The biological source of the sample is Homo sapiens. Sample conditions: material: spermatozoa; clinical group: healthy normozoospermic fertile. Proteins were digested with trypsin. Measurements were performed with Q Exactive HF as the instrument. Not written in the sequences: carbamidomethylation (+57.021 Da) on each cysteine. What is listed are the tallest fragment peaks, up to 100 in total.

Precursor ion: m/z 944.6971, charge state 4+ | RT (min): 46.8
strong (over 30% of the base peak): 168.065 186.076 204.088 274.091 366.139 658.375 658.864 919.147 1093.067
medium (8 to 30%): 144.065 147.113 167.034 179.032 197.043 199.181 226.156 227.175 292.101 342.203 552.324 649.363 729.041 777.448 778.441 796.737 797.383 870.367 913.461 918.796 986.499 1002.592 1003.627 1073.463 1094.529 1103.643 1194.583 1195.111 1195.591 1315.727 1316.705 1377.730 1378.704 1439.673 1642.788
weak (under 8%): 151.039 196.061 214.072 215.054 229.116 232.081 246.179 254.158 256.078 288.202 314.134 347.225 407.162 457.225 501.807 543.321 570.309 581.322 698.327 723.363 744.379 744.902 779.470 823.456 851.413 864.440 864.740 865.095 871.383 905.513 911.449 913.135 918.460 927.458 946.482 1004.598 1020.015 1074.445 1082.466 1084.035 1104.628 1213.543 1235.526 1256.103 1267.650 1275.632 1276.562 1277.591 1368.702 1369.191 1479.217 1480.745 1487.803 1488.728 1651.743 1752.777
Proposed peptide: LLDLDPRPTMDGDPDTPKPVSFTVK with O-linked sugar of composition HexNAc2Hex2NeuAc1 (+1021.360 Da) (unlocalised)
Conf.: 0.90
Neutral mass: 3774.759 Da
Peak assignments: oxonium HexNAc 204.09; oxonium HexNAc-2H2O 168.07; oxonium NeuAc-H2O 274.09; oxonium HexNAc-H2O 186.08; y12++ 658.38; y20++ 1093.07; oxonium HexHexNAc 366.14; Y0+++ 918.80; y7 777.45; oxonium NeuAc 292.10; a2 199.18; b13 1439.67; y12 1315.73; b22-H2O++ 1195.59; Y0++ 1377.73; y9 1002.59; oxonium HexNAc fragment 144.07; b3 342.20; y1 147.11; y20+++ 729.04; y10++ 552.32; b2 227.18; b6-H2O 649.36; Y1+++ 986.50; y10 1103.64; int(PK) 226.16; b5 570.31; y2 246.18; y14 1487.80; Y1++ 1479.22; y23-NH3++ 1256.10; int(PRPTMD) 698.33; y14++ 744.38; b16 1752.78; b11 1267.65; y20-H2O++ 1084.04; int(LDLD) 457.23; y3 347.23; int(PDT) 314.13; y5 581.32; b15 1651.74; int(LD) 229.12; int(PR) 254.16; y9++ 501.81; y10-H2O++ 543.32; b7 823.46